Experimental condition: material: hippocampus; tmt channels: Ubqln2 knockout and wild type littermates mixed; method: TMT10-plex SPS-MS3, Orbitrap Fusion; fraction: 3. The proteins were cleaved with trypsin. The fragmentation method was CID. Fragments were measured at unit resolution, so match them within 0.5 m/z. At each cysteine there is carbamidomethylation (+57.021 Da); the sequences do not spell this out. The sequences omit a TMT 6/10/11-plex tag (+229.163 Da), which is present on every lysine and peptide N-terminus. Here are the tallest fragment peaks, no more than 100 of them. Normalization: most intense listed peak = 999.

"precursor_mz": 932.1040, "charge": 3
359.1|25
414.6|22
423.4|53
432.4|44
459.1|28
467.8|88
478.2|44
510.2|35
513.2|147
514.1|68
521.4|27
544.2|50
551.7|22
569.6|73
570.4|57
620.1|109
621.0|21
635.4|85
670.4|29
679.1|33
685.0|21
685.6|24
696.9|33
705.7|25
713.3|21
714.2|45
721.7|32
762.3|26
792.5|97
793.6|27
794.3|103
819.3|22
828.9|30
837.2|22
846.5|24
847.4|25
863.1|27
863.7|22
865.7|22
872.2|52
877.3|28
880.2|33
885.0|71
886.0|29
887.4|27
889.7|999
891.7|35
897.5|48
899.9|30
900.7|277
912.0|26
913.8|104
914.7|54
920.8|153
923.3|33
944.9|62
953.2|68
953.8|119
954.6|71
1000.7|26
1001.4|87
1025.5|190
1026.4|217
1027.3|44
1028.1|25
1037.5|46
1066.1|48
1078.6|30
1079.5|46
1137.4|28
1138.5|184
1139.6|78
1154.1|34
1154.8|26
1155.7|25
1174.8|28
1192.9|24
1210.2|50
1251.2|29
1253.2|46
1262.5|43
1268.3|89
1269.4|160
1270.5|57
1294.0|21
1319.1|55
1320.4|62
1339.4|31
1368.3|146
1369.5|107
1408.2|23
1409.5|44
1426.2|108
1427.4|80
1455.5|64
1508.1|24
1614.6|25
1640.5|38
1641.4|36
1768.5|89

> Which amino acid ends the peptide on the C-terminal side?
Residue: arginine (R).

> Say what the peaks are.
359.1 is y3, 620.1 is y5, 792.5 is y7, 889.7 is y8, 1026.4 is y9, 1268.3 is y11, 1339.4 is y12, 670.4 is y12²⁺, 828.9 is y15²⁺, 920.8 is y17²⁺, 1001.4 is y18²⁺, 521.4 is b2, 794.3 is b5, 1025.5 is b7, 513.2 is b7²⁺, 1269.4 is b9, 1368.3 is b10, 1455.5 is b11, 1768.5 is b14, 953.8 is b15²⁺, 1037.5 is b17²⁺, 1138.5 is b8 or b19²⁺, 621.0 is y5 M+1, 793.6 is y7 M+1, 1027.3 is y9 M+1, 1270.5 is b9 M+1

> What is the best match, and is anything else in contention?
1) YQGTDCALMVSANQHPATTCSPR (99%)

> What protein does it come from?
5-oxoprolinase (Oplah, Q8K010, Mus musculus), residues 582 to 604.

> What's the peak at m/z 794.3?
The ion b5 gives the peak at m/z 794.3; it corresponds to the first 5 residues (YQGTD), charge 1+.

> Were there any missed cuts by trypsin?
None present.

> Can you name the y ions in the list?
y3, y5, y7, y8, y9, y11, y12, y15, y17 and y18.